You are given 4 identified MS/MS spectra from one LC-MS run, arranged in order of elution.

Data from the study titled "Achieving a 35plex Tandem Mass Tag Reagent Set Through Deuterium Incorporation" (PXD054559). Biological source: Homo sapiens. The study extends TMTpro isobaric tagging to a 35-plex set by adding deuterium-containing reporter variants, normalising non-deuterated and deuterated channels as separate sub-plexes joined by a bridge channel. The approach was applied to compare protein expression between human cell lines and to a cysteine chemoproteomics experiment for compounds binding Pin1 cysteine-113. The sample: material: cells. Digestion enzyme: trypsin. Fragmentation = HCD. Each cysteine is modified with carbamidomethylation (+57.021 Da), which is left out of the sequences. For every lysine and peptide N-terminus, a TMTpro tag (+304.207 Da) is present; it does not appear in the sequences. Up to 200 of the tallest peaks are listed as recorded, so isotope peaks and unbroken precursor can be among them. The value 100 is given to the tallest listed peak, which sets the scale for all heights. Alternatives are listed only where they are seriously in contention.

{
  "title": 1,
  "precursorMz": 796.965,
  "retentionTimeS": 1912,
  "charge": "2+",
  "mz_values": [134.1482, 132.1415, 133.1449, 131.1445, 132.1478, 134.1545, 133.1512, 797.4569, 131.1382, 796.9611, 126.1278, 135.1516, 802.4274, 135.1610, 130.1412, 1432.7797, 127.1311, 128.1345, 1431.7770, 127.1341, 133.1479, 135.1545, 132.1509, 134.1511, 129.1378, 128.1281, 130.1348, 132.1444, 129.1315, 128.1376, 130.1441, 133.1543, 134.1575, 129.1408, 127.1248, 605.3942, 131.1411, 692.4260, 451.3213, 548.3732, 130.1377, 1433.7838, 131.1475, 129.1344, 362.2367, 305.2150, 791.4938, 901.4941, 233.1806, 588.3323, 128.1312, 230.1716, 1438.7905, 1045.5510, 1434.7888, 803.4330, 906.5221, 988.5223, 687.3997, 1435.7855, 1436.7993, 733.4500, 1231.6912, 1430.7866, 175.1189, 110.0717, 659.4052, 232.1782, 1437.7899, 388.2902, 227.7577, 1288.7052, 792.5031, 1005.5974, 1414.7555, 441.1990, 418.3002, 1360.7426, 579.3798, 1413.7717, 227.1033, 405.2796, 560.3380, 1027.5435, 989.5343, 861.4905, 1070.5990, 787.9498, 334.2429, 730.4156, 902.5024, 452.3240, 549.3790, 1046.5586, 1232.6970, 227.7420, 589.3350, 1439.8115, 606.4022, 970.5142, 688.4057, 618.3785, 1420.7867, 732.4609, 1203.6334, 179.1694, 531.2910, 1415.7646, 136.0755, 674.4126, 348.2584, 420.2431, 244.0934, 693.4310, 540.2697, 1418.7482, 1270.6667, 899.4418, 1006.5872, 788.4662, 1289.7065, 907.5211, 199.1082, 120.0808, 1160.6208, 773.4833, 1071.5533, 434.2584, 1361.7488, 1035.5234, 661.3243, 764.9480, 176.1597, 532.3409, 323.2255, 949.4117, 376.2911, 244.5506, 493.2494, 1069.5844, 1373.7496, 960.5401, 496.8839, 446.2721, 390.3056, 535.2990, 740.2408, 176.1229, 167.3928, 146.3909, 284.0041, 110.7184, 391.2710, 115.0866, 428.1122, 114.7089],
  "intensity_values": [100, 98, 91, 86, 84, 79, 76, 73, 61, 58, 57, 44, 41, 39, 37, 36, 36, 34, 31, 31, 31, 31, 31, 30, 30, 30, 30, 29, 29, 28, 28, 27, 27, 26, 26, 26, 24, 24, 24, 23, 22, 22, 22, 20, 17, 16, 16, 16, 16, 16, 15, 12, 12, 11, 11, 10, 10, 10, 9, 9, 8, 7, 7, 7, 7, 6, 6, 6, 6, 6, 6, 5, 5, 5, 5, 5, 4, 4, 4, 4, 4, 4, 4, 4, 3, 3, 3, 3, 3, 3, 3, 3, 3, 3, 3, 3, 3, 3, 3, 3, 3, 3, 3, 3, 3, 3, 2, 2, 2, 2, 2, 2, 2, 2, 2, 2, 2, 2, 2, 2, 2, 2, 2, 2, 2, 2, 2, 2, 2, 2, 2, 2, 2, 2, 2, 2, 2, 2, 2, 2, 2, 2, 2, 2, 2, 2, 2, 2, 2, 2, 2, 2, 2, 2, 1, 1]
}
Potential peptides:
  GPEVDVSGPK [firm, 99%]
Protein: Neuroblast differentiation-associated protein AHNAK (AHNAK, Q09666)
Precursor neutral mass: 1591.915 Da
Peak identities: 134.1482 [tag reporter], 132.1415 [tag reporter], 133.1449 [tag reporter], 131.1445 [tag reporter], 132.1478 [tag reporter], 134.1545 [tag reporter], 133.1512 [tag reporter], 797.4569 [p^2+ isotope], 131.1382 [tag reporter], 796.9611 [p^2+], 126.1278 [tag reporter], 135.1516 [tag reporter], 802.4274 [b5], 135.1610 [tag reporter], 130.1412 [tag reporter], 127.1311 [tag reporter], 128.1345 [tag reporter], 127.1341 [tag reporter], 133.1479 [tag reporter], 135.1545 [tag reporter], 132.1509 [tag reporter], 134.1511 [tag reporter], 129.1378 [tag reporter], 128.1281 [tag reporter], 130.1348 [tag reporter], 132.1444 [tag reporter], 129.1315 [tag reporter], 128.1376 [tag reporter], 130.1441 [tag reporter], 133.1543 [tag reporter], 134.1575 [tag reporter], 129.1408 [tag reporter], 127.1248 [tag reporter], 605.3942 [y3], 131.1411 [tag reporter], 692.4260 [y4], 451.3213 [y1], 548.3732 [y2], 130.1377 [tag reporter], 131.1475 [tag reporter], 129.1344 [tag reporter], 362.2367 [b1], 305.2150 [cleaved tag], 791.4938 [y5], 901.4941 [b6], 588.3323 [b3], 128.1312 [tag reporter], 1045.5510 [b8], 803.4330 [b5 isotope], 906.5221 [y6], 988.5223 [b7], 687.3997 [b4], 1231.6912 [y9], 659.4052 [a4], 792.5031 [y5 isotope], 1005.5974 [y7], 441.1990 [internal PEVD], 227.1033 [internal PE], 560.3380 [a3], 1027.5435 [b8-H2O], 989.5343 [b7 isotope], 787.9498 [p-H2O^2+], 334.2429 [a1], 902.5024 [b6 isotope], 452.3240 [y1 isotope], 549.3790 [y2 isotope], 1046.5586 [b8 isotope], 1232.6970 [y9 isotope], 589.3350 [b3 isotope], 606.4022 [y3 isotope], 970.5142 [b7-H2O], 688.4057 [b4 isotope], 674.4126 [y4-H2O], 693.4310 [y4 isotope], 540.2697 [internal PEVDV], 907.5211 [y6 isotope], 199.1082 [internal PE-CO], 773.4833 [y5-H2O]

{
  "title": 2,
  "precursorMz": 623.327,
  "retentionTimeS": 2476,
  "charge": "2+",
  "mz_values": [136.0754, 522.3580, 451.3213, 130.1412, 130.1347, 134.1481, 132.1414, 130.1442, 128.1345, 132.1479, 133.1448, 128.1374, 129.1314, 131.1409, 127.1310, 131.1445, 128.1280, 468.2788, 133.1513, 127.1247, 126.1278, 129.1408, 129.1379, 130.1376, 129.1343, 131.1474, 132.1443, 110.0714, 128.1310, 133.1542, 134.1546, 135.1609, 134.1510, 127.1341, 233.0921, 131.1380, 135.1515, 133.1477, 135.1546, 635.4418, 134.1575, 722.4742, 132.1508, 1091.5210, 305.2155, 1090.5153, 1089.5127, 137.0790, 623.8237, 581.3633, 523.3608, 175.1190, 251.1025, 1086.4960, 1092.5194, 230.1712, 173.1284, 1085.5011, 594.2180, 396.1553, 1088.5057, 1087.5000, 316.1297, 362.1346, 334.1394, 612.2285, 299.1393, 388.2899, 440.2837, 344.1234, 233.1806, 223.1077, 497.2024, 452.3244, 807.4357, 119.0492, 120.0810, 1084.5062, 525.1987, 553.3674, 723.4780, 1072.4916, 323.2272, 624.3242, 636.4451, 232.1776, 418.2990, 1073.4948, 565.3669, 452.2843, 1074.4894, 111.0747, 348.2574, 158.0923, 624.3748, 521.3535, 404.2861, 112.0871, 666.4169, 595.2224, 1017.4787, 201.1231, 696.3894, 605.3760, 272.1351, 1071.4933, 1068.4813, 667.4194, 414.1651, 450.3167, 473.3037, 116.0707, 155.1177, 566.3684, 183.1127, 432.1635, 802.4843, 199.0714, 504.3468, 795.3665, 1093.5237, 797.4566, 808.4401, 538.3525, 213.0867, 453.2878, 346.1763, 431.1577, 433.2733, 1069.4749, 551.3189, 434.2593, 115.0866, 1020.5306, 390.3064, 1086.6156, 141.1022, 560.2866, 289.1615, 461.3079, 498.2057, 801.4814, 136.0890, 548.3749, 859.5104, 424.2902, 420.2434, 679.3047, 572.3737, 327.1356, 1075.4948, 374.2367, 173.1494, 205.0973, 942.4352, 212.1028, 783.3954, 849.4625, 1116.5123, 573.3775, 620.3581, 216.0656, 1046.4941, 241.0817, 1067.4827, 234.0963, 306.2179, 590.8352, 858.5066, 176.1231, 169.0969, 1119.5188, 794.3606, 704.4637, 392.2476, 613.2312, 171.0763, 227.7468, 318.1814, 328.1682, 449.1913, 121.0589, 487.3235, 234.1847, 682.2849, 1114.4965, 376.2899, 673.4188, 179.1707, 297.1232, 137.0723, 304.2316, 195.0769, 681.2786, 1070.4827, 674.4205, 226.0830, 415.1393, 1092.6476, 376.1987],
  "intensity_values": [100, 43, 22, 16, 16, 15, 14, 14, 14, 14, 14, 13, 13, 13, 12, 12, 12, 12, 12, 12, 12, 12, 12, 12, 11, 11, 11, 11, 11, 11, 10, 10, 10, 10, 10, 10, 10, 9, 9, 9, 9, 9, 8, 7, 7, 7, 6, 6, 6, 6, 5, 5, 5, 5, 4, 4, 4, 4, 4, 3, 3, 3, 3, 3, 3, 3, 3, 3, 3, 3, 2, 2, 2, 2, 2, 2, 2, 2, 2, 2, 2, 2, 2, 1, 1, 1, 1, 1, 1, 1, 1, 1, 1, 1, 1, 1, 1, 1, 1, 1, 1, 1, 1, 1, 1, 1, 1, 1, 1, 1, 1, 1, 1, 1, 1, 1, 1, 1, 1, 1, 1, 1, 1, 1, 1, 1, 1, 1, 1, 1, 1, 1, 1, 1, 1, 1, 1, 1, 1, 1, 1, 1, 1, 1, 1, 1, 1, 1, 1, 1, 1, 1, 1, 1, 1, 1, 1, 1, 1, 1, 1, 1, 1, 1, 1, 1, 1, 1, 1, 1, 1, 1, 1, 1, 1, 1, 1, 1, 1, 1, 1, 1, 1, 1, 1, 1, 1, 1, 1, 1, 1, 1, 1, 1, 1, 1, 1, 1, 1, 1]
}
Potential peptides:
  FLTMCNR [good, 90%]
Protein: FAS-associated factor 1 (FAF1, Q9UNN5)
Precursor neutral mass: 1244.639 Da
Peak identities: 130.1412 [tag reporter], 130.1347 [tag reporter], 134.1481 [tag reporter], 132.1414 [tag reporter], 130.1442 [tag reporter], 128.1345 [tag reporter], 132.1479 [tag reporter], 133.1448 [tag reporter], 128.1374 [tag reporter], 129.1314 [tag reporter], 131.1409 [tag reporter], 127.1310 [tag reporter], 131.1445 [tag reporter], 128.1280 [tag reporter], 133.1513 [tag reporter], 127.1247 [tag reporter], 126.1278 [tag reporter], 129.1408 [tag reporter], 129.1379 [tag reporter], 130.1376 [tag reporter], 129.1343 [tag reporter], 131.1474 [tag reporter], 132.1443 [tag reporter], 128.1310 [tag reporter], 133.1542 [tag reporter], 134.1546 [tag reporter], 135.1609 [tag reporter], 134.1510 [tag reporter], 127.1341 [tag reporter], 131.1380 [tag reporter], 135.1515 [tag reporter], 133.1477 [tag reporter], 135.1546 [tag reporter], 134.1575 [tag reporter], 132.1508 [tag reporter], 305.2155 [cleaved tag], 175.1190 [y1], 120.0810 [immonium F], 565.3669 [b2], 452.2843 [b1], 158.0923 [y1-NH3], 112.0871 [immonium R-NH3], 666.4169 [b3], 272.1351 [y2-NH3], 667.4194 [b3 isotope], 566.3684 [b2 isotope], 432.1635 [y3-NH3], 797.4566 [b4], 453.2878 [b1 isotope], 289.1615 [y2], 424.2902 [a1], 306.2179 [cleaved tag isotope], 176.1231 [y1 isotope], 794.3606 [y6], 449.1913 [y3], 681.2786 [y5]

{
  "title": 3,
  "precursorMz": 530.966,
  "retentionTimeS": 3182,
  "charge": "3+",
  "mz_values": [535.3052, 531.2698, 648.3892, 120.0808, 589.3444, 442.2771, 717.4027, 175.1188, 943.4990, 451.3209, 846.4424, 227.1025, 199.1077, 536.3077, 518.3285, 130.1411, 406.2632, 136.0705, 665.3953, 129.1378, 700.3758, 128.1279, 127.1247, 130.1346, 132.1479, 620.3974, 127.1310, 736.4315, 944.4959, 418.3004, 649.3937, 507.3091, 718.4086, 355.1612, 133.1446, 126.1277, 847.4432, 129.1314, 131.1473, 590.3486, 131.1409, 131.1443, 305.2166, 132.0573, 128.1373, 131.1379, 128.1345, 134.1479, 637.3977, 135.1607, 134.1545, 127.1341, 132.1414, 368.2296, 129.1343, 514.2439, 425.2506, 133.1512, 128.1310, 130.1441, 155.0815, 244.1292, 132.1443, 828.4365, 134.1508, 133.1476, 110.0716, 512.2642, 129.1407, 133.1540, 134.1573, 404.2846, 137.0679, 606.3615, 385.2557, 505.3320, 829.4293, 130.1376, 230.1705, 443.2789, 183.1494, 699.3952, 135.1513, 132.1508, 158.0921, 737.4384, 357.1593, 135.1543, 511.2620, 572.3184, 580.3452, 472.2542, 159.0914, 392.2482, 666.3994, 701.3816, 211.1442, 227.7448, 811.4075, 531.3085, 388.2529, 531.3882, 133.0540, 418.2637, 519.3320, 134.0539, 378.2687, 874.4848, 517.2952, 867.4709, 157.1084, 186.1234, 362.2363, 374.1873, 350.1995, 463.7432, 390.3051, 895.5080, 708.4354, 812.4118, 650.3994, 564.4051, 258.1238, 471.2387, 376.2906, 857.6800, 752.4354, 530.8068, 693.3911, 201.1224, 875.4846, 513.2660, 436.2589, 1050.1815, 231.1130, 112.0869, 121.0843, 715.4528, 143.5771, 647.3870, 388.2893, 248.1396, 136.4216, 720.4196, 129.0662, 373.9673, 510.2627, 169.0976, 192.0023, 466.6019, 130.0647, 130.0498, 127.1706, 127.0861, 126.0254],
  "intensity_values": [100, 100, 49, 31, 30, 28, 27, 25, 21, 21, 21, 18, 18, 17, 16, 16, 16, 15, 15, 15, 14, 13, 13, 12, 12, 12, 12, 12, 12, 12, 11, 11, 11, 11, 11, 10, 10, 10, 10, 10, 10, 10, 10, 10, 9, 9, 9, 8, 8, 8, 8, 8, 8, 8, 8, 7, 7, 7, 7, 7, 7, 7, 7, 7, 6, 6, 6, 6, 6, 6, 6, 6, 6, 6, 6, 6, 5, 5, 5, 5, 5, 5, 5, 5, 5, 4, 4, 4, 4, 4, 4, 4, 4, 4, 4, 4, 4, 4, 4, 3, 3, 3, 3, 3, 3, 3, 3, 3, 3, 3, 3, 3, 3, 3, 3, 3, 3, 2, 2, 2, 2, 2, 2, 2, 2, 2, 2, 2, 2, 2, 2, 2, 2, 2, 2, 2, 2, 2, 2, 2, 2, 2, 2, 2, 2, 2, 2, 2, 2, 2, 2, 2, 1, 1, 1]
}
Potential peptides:
  TEIPEQFGPIR [firm, 99%]
Protein: Echinoderm microtubule-associated protein-like 1 (EML1, O00423)
Precursor neutral mass: 1589.876 Da
Peak identities: 535.3052 [b2], 648.3892 [b3], 120.0808 [immonium F], 589.3444 [y5], 442.2771 [y4], 717.4027 [y6], 175.1188 [y1], 943.4990 [y8], 846.4424 [y7], 227.1025 [internal PE], 199.1077 [internal PE-CO], 536.3077 [b2 isotope], 130.1411 [tag reporter], 406.2632 [b1], 129.1378 [tag reporter], 700.3758 [y6-NH3], 128.1279 [tag reporter], 127.1247 [tag reporter], 130.1346 [tag reporter], 132.1479 [tag reporter], 620.3974 [a3], 127.1310 [tag reporter], 944.4959 [y8 isotope], 649.3937 [b3 isotope], 507.3091 [a2], 718.4086 [y6 isotope], 355.1612 [internal PEQ], 133.1446 [tag reporter], 126.1277 [tag reporter], 847.4432 [y7 isotope], 129.1314 [tag reporter], 131.1473 [tag reporter], 590.3486 [y5 isotope], 131.1409 [tag reporter], 131.1443 [tag reporter], 305.2166 [cleaved tag], 128.1373 [tag reporter], 131.1379 [tag reporter], 128.1345 [tag reporter], 134.1479 [tag reporter], 135.1607 [tag reporter], 134.1545 [tag reporter], 127.1341 [tag reporter], 132.1414 [tag reporter], 368.2296 [y3-NH3], 129.1343 [tag reporter], 425.2506 [y4-NH3], 133.1512 [tag reporter], 128.1310 [tag reporter], 130.1441 [tag reporter], 155.0815 [internal GP], 132.1443 [tag reporter], 828.4365 [y7-H2O], 134.1508 [tag reporter], 133.1476 [tag reporter], 129.1407 [tag reporter], 133.1540 [tag reporter], 134.1573 [tag reporter], 385.2557 [y3], 130.1376 [tag reporter], 443.2789 [y4 isotope], 183.1494 [internal IP-CO], 135.1513 [tag reporter], 132.1508 [tag reporter], 158.0921 [y1-NH3], 135.1543 [tag reporter], 572.3184 [y5-NH3], 472.2542 [y8^2+], 701.3816 [y6-NH3 isotope], 211.1442 [internal IP], 378.2687 [a1], 874.4848 [b5], 517.2952 [b2-H2O], 157.1084 [y1-H2O], 463.7432 [y8-NH3^2+], 650.3994 [b3 2nd isotope], 875.4846 [b5 isotope], 112.0869 [immonium R-NH3], 121.0843 [immonium F isotope], 127.0861 [internal GP-CO]

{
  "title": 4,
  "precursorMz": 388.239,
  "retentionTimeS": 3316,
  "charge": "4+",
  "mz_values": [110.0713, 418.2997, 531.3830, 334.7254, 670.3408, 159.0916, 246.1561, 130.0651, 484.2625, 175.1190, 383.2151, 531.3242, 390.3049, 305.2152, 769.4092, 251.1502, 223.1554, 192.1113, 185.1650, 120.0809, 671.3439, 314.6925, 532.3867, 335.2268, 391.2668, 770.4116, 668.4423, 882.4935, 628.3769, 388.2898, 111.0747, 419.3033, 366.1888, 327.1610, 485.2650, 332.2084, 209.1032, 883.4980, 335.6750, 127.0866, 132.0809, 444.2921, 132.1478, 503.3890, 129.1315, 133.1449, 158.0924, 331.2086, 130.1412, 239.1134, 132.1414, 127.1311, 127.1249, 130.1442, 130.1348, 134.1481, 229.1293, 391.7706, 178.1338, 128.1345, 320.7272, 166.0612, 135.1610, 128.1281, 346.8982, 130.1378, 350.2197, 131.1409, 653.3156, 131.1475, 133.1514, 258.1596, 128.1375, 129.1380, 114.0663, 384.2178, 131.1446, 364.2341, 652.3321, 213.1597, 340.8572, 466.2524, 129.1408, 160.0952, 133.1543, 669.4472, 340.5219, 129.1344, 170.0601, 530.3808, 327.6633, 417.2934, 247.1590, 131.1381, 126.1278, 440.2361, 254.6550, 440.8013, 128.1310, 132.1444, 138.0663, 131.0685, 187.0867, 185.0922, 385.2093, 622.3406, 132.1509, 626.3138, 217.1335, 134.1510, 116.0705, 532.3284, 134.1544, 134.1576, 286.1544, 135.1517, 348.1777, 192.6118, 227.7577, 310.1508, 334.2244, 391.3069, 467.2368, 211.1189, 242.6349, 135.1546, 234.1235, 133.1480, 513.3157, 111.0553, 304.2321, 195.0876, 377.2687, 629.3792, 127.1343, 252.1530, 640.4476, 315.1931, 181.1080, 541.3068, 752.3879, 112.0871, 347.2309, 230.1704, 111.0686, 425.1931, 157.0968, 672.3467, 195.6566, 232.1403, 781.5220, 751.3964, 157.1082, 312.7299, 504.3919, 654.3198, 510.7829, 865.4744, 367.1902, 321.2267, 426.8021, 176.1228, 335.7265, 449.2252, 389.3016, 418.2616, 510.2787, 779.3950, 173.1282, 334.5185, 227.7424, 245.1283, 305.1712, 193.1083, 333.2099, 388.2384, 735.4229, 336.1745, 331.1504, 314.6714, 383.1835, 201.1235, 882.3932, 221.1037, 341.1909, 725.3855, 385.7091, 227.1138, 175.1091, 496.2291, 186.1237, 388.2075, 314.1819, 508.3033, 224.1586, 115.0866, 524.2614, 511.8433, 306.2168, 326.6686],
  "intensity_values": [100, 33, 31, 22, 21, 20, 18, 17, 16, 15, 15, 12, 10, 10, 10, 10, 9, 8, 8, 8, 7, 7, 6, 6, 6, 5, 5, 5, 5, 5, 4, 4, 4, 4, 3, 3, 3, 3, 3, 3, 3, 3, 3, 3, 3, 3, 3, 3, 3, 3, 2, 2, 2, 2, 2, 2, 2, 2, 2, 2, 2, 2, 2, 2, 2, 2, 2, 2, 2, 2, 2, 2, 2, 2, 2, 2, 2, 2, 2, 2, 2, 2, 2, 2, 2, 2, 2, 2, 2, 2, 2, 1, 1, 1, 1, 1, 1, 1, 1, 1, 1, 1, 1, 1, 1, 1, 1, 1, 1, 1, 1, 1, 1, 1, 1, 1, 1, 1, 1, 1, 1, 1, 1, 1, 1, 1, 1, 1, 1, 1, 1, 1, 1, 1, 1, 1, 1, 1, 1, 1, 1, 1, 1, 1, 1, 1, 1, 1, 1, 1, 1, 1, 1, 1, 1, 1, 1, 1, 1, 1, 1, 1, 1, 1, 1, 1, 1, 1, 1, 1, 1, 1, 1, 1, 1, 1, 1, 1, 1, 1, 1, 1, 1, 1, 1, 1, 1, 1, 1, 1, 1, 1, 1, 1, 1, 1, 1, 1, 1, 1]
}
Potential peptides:
  LLHLVWTHAR [firm, 99%]
Protein: Ubiquitin carboxyl-terminal hydrolase 22 (USP22, Q9UPT9)
Precursor neutral mass: 1548.927 Da
Peak identities: 110.0713 [immonium H], 418.2997 [b1], 531.3830 [b2], 334.7254 [b3^2+], 670.3408 [y5], 159.0916 [immonium W], 246.1561 [y2], 484.2625 [y4], 175.1190 [y1], 383.2151 [y3], 390.3049 [a1], 305.2152 [cleaved tag], 769.4092 [y6], 251.1502 [internal LH], 223.1554 [internal LH-CO], 192.1113 [y3^2+], 185.1650 [internal LV-CO], 671.3439 [y5 isotope], 532.3867 [b2 isotope], 335.2268 [b3^2+ isotope], 391.2668 [b4^2+], 770.4116 [y6 isotope], 668.4423 [b3], 882.4935 [y7], 111.0747 [immonium H isotope], 419.3033 [b1 isotope], 366.1888 [y3-NH3], 327.1610 [y5-NH3^2+], 485.2650 [y4 isotope], 209.1032 [internal HA], 883.4980 [y7 isotope], 335.6750 [y5^2+], 132.1478 [tag reporter], 503.3890 [a2], 129.1315 [tag reporter], 133.1449 [tag reporter], 158.0924 [y1-NH3], 130.1412 [tag reporter], 239.1134 [internal TH], 132.1414 [tag reporter], 127.1311 [tag reporter], 127.1249 [tag reporter], 130.1442 [tag reporter], 130.1348 [tag reporter], 134.1481 [tag reporter], 229.1293 [y2-NH3], 391.7706 [b4^2+ isotope], 128.1345 [tag reporter], 135.1610 [tag reporter], 128.1281 [tag reporter], 130.1378 [tag reporter], 350.2197 [internal HLV], 131.1409 [tag reporter], 653.3156 [y5-NH3], 131.1475 [tag reporter], 133.1514 [tag reporter], 258.1596 [internal VW-CO], 128.1375 [tag reporter], 129.1380 [tag reporter], 384.2178 [y3 isotope], 131.1446 [tag reporter], 364.2341 [internal LHL], 652.3321 [y5-H2O], 213.1597 [internal LV], 340.8572 [y8^3+ isotope], 466.2524 [y4-H2O], 129.1408 [tag reporter], 160.0952 [immonium W isotope], 133.1543 [tag reporter], 669.4472 [b3 isotope], 340.5219 [y8^3+], 129.1344 [tag reporter], 327.6633 [y5-NH3^2+ isotope], 247.1590 [y2 isotope], 131.1381 [tag reporter], 126.1278 [tag reporter], 440.8013 [b5^2+], 128.1310 [tag reporter], 132.1444 [tag reporter], 385.2093 [y6^2+], 132.1509 [tag reporter], 134.1510 [tag reporter], 134.1544 [tag reporter], 134.1576 [tag reporter], 286.1544 [internal VW], 135.1517 [tag reporter], 192.6118 [y3^2+ isotope], 310.1508 [internal THA], 391.3069 [a1 isotope], 467.2368 [y4-NH3], 211.1189 [internal TH-CO], 242.6349 [y4^2+], 135.1546 [tag reporter], 234.1235 [y4-NH3^2+], 133.1480 [tag reporter], 127.1343 [tag reporter], 252.1530 [internal LH isotope], 640.4476 [a3], 181.1080 [internal HA-CO], 752.3879 [y6-NH3], 112.0871 [immonium R-NH3], 425.1931 [internal WTH], 672.3467 [y5 2nd isotope], 781.5220 [b4], 751.3964 [y6-H2O], 157.1082 [y1-H2O], 504.3919 [a2 isotope], 654.3198 [y5-NH3 isotope], 510.7829 [y8^2+ isotope], 865.4744 [y7-NH3], 367.1902 [y3-NH3 isotope], 176.1228 [y1 isotope], 335.7265 [b3^2+ 2nd isotope], 510.2787 [y8^2+], 388.2384 [p^4+], 336.1745 [y5^2+ isotope], 221.1037 [internal TH-H2O], 341.1909 [y8^3+ 2nd isotope], 385.7091 [y6^2+ isotope], 496.2291 [internal WTHA], 224.1586 [internal LH-CO isotope], 524.2614 [internal VWTH], 306.2168 [cleaved tag isotope], 326.6686 [y5-H2O^2+]